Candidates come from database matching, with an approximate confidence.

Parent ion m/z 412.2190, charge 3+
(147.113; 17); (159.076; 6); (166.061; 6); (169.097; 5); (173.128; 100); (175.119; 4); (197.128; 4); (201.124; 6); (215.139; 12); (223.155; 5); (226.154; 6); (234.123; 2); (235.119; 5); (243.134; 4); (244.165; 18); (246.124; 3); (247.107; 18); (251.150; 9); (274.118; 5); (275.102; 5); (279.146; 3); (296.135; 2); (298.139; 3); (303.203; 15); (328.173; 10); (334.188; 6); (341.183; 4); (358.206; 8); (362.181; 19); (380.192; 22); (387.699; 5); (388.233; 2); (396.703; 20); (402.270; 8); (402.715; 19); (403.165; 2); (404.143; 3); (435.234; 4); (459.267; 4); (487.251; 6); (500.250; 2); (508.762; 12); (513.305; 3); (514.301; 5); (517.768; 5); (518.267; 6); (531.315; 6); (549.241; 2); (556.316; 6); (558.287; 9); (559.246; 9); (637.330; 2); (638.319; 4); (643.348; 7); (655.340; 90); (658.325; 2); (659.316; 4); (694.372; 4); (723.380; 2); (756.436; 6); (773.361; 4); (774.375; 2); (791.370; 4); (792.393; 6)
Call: SIEIHPAENPK (almost certain)
Modifications: none
Calculated mass: 1233.6354 Da
Cleavages seen: 8 of 10
Protein match: L-glutamate gamma-semialdehyde dehydrogenase (B9G79_12515, A0A1Z3NA48)
Location: 804-814
Protein's organism: Bdellovibrio bacteriovorus
Neutral mass: 1233.635 Da
Residues the ladder does not order: S1-I2, E3-I4
Labelled peaks:
(147.113; 17) (y1); (159.076; 6) (?); (166.061; 6) (?); (169.097; 5) (internal PA); (173.128; 100) (a2); (175.119; 4) (?); (197.128; 4) (?); (201.124; 6) (b2); (215.139; 12) (internal IE-CO); (223.155; 5) (internal IH-CO); (226.154; 6) (y2-H2O); (234.123; 2) (?); (235.119; 5) (internal HP); (243.134; 4) (internal IE); (244.165; 18) (y2); (246.124; 3) (?); (247.107; 18) (?); (251.150; 9) (internal IH); (274.118; 5) (?); (275.102; 5) (?); (279.146; 3) (?); (296.135; 2) (?); (298.139; 3) (internal PAE); (303.203; 15) (?); (328.173; 10) (y6^2); (334.188; 6) (?); (341.183; 4) (y3-NH3); (358.206; 8) (y3); (362.181; 19) (internal EIH-H2O); (380.192; 22) (internal EIH); (387.699; 5) (y7-H2O^2); (388.233; 2) (?); (396.703; 20) (y7^2); (402.270; 8) (?); (402.715; 19) (?); (403.165; 2) (?); (404.143; 3) (?); (435.234; 4) (?); (459.267; 4) (?); (487.251; 6) (y4); (500.250; 2) (?); (508.762; 12) (y9-H2O^2); (513.305; 3) (?); (514.301; 5) (?); (517.768; 5) (y9^2); (518.267; 6) (y9^2 iso1); (531.315; 6) (?); (549.241; 2) (?); (556.316; 6) (?); (558.287; 9) (y5); (559.246; 9) (?); (637.330; 2) (y6-H2O); (638.319; 4) (y6-NH3); (643.348; 7) (?); (655.340; 90) (y6); (658.325; 2) (?); (659.316; 4) (?); (694.372; 4) (?); (723.380; 2) (?); (756.436; 6) (?); (773.361; 4) (?); (774.375; 2) (?); (791.370; 4) (?); (792.393; 6) (y7)
Probable second peptide in the scan: DASAHLSPAVNR, 3+, precursor 413.21. Ions: y1 175.119, y3 388.233, y4 459.267, y5 556.316, y6 643.348, y7 756.436

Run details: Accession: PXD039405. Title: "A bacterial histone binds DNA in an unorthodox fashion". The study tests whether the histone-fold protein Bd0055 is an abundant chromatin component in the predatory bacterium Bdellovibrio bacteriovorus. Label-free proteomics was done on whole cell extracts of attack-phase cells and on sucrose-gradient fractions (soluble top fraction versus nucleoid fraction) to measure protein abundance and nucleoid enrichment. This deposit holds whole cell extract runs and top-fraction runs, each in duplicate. Experimental condition: organism: Bdellovibrio bacteriovorus; material: cells; extract: whole cell extract; method: Q Exactive, HCD, 120 min gradient. The protein sample was treated with trypsin for digestion. Fragment ions were generated by HCD.